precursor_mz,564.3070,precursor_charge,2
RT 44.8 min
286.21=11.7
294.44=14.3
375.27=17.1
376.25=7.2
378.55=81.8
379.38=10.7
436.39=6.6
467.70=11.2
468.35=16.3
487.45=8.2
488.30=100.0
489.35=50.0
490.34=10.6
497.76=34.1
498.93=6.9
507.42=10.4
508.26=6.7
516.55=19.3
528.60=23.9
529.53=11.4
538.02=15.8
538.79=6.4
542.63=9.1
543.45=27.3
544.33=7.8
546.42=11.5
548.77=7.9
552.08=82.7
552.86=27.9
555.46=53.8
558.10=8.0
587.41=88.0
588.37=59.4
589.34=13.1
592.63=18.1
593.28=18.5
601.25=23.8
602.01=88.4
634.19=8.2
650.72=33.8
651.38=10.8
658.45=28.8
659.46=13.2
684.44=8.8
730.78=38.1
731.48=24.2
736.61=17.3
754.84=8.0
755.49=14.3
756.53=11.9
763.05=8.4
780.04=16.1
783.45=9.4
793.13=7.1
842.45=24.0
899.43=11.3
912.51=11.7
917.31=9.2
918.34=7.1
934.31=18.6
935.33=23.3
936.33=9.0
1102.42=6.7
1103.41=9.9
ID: NTEVREIGPL
Probability correct: 90%
Close rivals: none
Modifications: none; Precursor error: +1.1 ppm; Intensity explained: 10%; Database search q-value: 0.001
Fragment ions:
286.21=11.7 (y3)
294.44=14.3 (?)
375.27=17.1 (?)
376.25=7.2 (?)
378.55=81.8 (?)
379.38=10.7 (?)
436.39=6.6 (?)
467.70=11.2 (?)
468.35=16.3 (?)
487.45=8.2 (?)
488.30=100.0 (?)
489.35=50.0 (?)
490.34=10.6 (?)
497.76=34.1 (?)
498.93=6.9 (?)
507.42=10.4 (y9^2+)
508.26=6.7 (?)
516.55=19.3 (?)
528.60=23.9 (?)
529.53=11.4 (?)
538.02=15.8 (?)
538.79=6.4 (?)
542.63=9.1 (?)
543.45=27.3 (?)
544.33=7.8 (?)
546.42=11.5 (?)
548.77=7.9 (?)
552.08=82.7 (?)
552.86=27.9 (?)
555.46=53.8 (precursor-18^2+)
558.10=8.0 (?)
587.41=88.0 (?)
588.37=59.4 (?)
589.34=13.1 (?)
592.63=18.1 (?)
593.28=18.5 (?)
601.25=23.8 (?)
602.01=88.4 (?)
634.19=8.2 (?)
650.72=33.8 (?)
651.38=10.8 (?)
658.45=28.8 (?)
659.46=13.2 (?)
684.44=8.8 (y6)
730.78=38.1 (?)
731.48=24.2 (?)
736.61=17.3 (?)
754.84=8.0 (?)
755.49=14.3 (?)
756.53=11.9 (?)
763.05=8.4 (?)
780.04=16.1 (?)
783.45=9.4 (y7)
793.13=7.1 (?)
842.45=24.0 (b7)
899.43=11.3 (b8)
912.51=11.7 (y8)
917.31=9.2 (?)
918.34=7.1 (?)
934.31=18.6 (?)
935.33=23.3 (?)
936.33=9.0 (?)
1102.42=6.7 (?)
1103.41=9.9 (?)

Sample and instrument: Sample origin: Homo sapiens. Recorded for this sample: method: Orbitrap Fusion Lumos, chymotrypsin digest, CID. The proteins had been digested by chymotrypsin. The technique used to fragment the peptides was CID. Fragment masses are of low resolution, good to about 0.5 m/z.